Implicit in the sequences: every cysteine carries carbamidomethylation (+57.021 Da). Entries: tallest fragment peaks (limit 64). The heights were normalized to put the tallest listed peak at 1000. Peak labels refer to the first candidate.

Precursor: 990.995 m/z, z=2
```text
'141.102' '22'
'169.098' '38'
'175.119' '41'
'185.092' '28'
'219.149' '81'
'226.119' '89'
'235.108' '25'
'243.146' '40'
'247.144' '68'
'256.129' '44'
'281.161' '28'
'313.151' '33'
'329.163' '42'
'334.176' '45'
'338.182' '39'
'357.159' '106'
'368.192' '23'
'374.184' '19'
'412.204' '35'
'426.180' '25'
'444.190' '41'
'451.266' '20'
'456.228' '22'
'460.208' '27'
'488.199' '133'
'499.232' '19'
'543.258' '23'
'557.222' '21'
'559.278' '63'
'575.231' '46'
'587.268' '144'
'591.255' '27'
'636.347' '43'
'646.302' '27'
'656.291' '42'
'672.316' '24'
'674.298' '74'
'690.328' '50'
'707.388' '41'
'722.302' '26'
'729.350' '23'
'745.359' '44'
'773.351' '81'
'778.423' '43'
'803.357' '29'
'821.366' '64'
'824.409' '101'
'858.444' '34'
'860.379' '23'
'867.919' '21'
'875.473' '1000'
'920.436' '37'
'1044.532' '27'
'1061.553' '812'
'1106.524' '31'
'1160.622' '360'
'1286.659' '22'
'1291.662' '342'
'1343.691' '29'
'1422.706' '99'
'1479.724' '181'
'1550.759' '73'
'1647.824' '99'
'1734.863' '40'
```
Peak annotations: 141.10 is int(PA-CO), 169.10 is int(PA), 175.12 is y(1), 185.09 is int(SP), 219.15 is a(2), 226.12 is int(PAG), 235.11 is int(FS), 247.14 is b(2), 256.13 is int(SPA), 313.15 is int(SPAG), 334.18 is b(3), 338.18 is y(2), 357.16 is int(PAGM), 451.27 is y(3), 488.20 is int(PAGMM), 587.27 is int(PAGMMV), 636.35 is y(5), 672.32 is b(7)-H2O, 690.33 is b(7), 707.39 is y(6), 778.42 is y(7), 803.36 is b(8)-H2O, 821.37 is b(8), 824.41 is y(15)^2, 858.44 is y(8)-NH3, 867.92 is y(16)^2, 875.47 is y(8), 920.44 is b(9), 1044.53 is y(9)-NH3, 1061.55 is y(9), 1106.52 is b(10), 1160.62 is y(10), 1291.66 is y(11), 1422.71 is y(12), 1479.72 is y(13), 1550.76 is y(14), 1647.82 is y(15)
Interpretation: VFSPAGMMVWPAANAIYR
Confidence: 99%
Molecular formula: C92H137N23O22S2
Calculated mass: 1979.9750 Da
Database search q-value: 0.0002
Source protein: Enoyl-CoA hydratase (fadB_1, A0A9W6GX55)
Observed mass: 1979.975 Da
Residues the ladder does not order: V1-F2, N14-A15

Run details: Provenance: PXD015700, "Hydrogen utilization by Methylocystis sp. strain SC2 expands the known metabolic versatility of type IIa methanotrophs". The sample derives from Methylocystis hydrogenophila. Experimental condition: strain: SC2; material: cells. The enzyme used for digestion was trypsin. Acquired on Q Exactive.